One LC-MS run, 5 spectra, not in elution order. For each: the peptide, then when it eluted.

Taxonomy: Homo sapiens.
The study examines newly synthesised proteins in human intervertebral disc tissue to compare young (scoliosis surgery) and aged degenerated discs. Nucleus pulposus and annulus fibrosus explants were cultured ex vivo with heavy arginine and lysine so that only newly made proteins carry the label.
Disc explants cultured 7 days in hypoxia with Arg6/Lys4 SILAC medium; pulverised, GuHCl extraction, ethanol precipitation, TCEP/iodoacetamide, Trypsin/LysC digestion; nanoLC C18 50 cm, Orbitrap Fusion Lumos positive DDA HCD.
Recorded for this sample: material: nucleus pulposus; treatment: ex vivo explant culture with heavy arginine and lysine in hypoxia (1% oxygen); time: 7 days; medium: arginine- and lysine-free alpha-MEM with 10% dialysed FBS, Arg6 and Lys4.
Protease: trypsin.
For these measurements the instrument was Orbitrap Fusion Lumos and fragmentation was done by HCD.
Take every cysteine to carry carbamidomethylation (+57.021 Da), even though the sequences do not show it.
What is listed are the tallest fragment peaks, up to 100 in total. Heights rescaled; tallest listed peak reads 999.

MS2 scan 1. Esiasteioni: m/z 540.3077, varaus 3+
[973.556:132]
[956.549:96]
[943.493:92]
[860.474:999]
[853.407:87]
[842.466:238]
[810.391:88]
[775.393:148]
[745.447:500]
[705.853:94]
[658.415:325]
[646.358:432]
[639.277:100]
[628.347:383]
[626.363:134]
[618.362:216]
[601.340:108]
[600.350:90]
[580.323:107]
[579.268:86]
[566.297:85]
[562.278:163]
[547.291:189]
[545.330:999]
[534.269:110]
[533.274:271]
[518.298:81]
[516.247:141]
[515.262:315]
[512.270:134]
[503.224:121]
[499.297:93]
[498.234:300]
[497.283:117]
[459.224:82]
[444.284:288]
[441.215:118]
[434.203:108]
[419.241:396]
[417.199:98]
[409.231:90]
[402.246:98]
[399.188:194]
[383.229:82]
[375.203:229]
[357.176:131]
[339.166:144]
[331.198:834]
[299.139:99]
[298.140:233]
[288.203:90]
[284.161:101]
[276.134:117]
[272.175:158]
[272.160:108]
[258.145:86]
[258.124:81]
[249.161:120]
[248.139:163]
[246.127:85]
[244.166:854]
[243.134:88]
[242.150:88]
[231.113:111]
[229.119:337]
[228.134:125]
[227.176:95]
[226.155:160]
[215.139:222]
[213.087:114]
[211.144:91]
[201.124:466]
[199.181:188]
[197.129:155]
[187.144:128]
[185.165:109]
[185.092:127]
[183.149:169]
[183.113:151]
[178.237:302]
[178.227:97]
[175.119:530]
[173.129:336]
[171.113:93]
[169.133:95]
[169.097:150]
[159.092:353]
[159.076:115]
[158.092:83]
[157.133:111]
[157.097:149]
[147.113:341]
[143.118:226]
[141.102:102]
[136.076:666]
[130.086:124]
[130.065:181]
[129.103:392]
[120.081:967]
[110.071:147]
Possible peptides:
  QFVTGIIDSLTISPK [0.99]
Annotated peaks: 147.113 = y1 | 244.166 = y2 | 331.198 = y3 | 444.284 = y4 | 545.330 = y5 | 658.415 = y6 | 745.447 = y7 | 860.474 = y8 | 973.556 = y9 | 276.134 = b2 | 375.203 = b3 | 533.274 = b5 | 646.358 = b6 | 129.103 = y1-H2O | 130.086 = y1-NH3 | 226.155 = y2-H2O | 157.097 = y3-H2O++ | 842.466 = y8-H2O | 258.124 = b2-H2O | 459.224 = b4-NH3 | 515.262 = b5-H2O | 516.247 = b5-NH3 | 628.347 = b6-H2O | 943.493 = b9-H2O | 248.139 = a2 | 618.362 = a6 | 143.118 = int. GI-CO | 159.076 = int. TG | 171.113 = int. GI | 173.129 = int. VT-CO | 183.113 = int. VT-H2O | 185.092 = int. SP | 187.144 = int. LT-CO | 197.129 = int. LT-H2O | 199.181 = int. II-CO | 201.124 = int. VT | 215.139 = int. LT | 227.176 = int. II | 229.119 = int. ID | 258.145 = int. VTG | 272.160 = int. TGI | 417.199 = int. DSLT | 120.081 = Imm-F
Eluted at 124.0 min

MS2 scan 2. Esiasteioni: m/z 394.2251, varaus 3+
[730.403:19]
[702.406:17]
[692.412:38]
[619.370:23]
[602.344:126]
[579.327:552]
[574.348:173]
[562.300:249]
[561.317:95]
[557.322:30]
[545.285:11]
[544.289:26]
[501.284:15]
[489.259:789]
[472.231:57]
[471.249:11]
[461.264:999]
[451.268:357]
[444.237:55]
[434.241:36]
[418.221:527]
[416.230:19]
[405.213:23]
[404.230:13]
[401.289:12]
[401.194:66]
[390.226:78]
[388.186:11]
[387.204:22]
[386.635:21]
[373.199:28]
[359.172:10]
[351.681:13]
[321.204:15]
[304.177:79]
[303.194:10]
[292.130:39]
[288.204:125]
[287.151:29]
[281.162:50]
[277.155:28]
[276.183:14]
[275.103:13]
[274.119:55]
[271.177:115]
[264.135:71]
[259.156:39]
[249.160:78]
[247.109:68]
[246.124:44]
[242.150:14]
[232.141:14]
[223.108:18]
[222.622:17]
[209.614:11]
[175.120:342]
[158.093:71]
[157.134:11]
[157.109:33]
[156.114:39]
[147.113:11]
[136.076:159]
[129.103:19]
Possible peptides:
  RFNALQYLR [0.99]
Annotated peaks: 175.120 = y1 | 288.204 = y2 | 451.268 = y3 | 579.327 = y4 | 692.412 = y5 | 304.177 = b2 | 418.221 = b3 | 209.614 = b3++ | 489.259 = b4 | 602.344 = b5 | 730.403 = b6 | 157.109 = y1-H2O | 158.093 = y1-NH3 | 271.177 = y2-NH3 | 434.241 = y3-NH3 | 561.317 = y4-H2O | 562.300 = y4-NH3 | 287.151 = b2-NH3 | 401.194 = b3-NH3 | 471.249 = b4-H2O | 472.231 = b4-NH3 | 276.183 = a2 | 390.226 = a3 | 461.264 = a4 | 574.348 = a5 | 702.406 = a6 | 242.150 = int. LQ | 249.160 = int. YL-CO | 264.135 = int. QY-CO | 277.155 = int. YL | 292.130 = int. QY | 405.213 = int. LQY | 136.076 = Imm-Y
Eluted at 59.5 min

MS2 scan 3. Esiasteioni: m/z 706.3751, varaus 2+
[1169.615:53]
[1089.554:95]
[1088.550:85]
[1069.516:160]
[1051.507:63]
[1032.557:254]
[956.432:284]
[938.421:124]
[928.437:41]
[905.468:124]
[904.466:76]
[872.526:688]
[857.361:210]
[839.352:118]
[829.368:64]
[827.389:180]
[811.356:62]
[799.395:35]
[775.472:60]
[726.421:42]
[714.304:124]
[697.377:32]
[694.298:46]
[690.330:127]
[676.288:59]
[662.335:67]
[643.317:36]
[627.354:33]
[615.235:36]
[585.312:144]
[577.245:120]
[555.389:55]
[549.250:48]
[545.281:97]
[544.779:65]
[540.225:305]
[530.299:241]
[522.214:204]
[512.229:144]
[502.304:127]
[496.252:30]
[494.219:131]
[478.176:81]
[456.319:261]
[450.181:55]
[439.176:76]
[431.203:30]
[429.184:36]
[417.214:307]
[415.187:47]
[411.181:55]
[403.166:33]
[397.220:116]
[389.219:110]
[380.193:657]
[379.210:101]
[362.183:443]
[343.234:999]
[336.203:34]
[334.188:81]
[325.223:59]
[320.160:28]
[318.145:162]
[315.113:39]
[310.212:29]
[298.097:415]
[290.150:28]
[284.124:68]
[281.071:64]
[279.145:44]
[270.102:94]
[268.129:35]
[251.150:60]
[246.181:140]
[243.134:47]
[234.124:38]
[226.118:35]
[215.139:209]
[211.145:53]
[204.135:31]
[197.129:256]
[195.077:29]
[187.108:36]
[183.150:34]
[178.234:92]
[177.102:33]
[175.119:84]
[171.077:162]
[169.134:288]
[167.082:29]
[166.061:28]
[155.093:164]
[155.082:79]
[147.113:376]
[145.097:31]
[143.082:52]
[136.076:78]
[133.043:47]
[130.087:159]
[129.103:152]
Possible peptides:
  EIHCPGYVLPVK [0.99]
Annotated peaks: 147.113 = y1 | 246.181 = y2 | 343.234 = y3 | 456.319 = y4 | 555.389 = y5 | 775.472 = y7 | 872.526 = y8 | 1032.557 = y9 | 1169.615 = y10 | 585.312 = y10++ | 243.134 = b2 | 380.193 = b3 | 540.225 = b4 | 694.298 = b6 | 857.361 = b7 | 429.184 = b7++ | 956.432 = b8 | 1069.516 = b9 | 129.103 = y1-H2O | 130.087 = y1-NH3 | 325.223 = y3-H2O | 362.183 = b3-H2O | 522.214 = b4-H2O | 676.288 = b6-H2O | 839.352 = b7-H2O | 938.421 = b8-H2O | 1051.507 = b9-H2O | 215.139 = a2 | 512.229 = a4 | 829.368 = a7 | 928.437 = a8 | 155.082 = int. PG | 169.134 = int. PV-CO | 183.150 = int. LP-CO | 197.129 = int. PV | 211.145 = int. LP | 251.150 = int. IH | 270.102 = int. HC-CO | 298.097 = int. HC | 310.212 = int. VLP | 315.113 = int. CPG | 318.145 = int. PGY | 320.160 = int. GYV | 411.181 = int. IHC | 417.214 = int. PGYV | 478.176 = int. CPGY | 530.299 = int. PGYVL | 627.354 = int. PGYVLP | 133.043 = Imm-C(cam) | 136.076 = Imm-Y
Eluted at 42.8 min

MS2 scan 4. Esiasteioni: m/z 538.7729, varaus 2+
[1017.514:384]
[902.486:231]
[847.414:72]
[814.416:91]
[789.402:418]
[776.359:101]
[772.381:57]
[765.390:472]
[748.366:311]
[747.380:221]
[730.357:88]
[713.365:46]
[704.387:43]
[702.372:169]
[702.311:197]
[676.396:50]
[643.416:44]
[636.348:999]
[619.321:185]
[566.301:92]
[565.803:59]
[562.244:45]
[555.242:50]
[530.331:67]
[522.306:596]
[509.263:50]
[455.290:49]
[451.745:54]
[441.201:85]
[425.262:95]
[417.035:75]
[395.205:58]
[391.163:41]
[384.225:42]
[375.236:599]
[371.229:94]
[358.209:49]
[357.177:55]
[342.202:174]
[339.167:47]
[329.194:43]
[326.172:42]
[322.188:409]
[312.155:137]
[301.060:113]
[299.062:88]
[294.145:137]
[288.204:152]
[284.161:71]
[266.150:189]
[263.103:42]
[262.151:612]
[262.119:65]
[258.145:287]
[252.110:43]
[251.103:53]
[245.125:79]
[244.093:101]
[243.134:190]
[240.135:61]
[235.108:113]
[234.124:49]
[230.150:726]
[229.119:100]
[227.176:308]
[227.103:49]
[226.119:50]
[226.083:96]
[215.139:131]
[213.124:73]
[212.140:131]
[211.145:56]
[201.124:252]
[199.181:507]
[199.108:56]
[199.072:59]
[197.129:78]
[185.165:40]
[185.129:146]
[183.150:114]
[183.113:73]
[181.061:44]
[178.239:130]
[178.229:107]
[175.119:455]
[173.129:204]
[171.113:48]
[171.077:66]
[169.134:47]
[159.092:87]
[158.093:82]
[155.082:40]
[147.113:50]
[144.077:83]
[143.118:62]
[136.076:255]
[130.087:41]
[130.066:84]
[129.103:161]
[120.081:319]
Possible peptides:
  (-17.03)-QSLENFLSR [0.99]
Annotated peaks: 175.119 = y1 | 262.151 = y2 | 375.236 = y3 | 522.306 = y4 | 636.348 = y5 | 765.390 = y6 | 199.072 = b2 | 312.155 = b3 | 441.201 = b4 | 555.242 = b5 | 702.311 = b6 | 158.093 = y1-NH3 | 245.125 = y2-NH3 | 358.209 = y3-NH3 | 619.321 = y5-NH3 | 747.380 = y6-H2O | 748.366 = y6-NH3 | 181.061 = b2-H2O | 294.145 = b3-H2O | 171.077 = a2 | 284.161 = a3 | 339.167 = int. LEN-H2O | 357.177 = int. LEN | 391.163 = int. ENF | 120.081 = Imm-F
Eluted at 108.0 min

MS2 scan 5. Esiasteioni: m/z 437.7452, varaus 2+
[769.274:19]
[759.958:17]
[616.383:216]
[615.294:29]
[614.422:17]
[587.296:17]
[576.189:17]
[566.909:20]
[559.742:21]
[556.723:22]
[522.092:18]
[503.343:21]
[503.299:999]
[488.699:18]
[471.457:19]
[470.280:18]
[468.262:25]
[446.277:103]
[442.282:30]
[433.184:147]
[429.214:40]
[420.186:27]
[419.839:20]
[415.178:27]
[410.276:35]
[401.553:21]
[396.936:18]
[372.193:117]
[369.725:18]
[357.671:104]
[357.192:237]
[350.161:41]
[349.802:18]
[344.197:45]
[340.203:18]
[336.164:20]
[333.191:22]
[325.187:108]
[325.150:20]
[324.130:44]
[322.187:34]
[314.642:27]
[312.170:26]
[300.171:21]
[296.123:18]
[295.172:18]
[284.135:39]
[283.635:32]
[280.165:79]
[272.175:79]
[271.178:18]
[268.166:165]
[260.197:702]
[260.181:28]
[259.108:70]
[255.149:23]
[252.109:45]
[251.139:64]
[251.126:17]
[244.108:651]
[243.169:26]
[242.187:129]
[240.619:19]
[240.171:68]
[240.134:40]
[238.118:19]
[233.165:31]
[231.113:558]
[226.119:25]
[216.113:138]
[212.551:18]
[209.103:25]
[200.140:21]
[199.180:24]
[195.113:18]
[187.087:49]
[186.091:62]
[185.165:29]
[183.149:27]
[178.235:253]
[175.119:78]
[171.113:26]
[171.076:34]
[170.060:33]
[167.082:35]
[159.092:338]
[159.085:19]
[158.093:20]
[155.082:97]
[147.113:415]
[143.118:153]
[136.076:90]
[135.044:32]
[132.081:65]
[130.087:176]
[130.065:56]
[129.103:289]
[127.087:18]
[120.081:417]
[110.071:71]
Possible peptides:
  (-17.03)-QFLGWLK [0.98]
Annotated peaks: 147.113 = y1 | 260.197 = y2 | 446.277 = y3 | 503.299 = y4 | 616.383 = y5 | 259.108 = b2 | 372.193 = b3 | 429.214 = b4 | 615.294 = b5 | 129.103 = y1-H2O | 130.087 = y1-NH3 | 242.187 = y2-H2O | 243.169 = y2-NH3 | 231.113 = a2 | 344.197 = a3 | 587.296 = a5 | 143.118 = int. LG-CO | 171.113 = int. LG | 216.113 = int. GW-CO | 244.108 = int. GW | 272.175 = int. WL-CO | 300.171 = int. WL | 357.192 = int. LGW | 470.280 = int. LGWL | 120.081 = Imm-F | 159.092 = Imm-W
Eluted at 141.2 min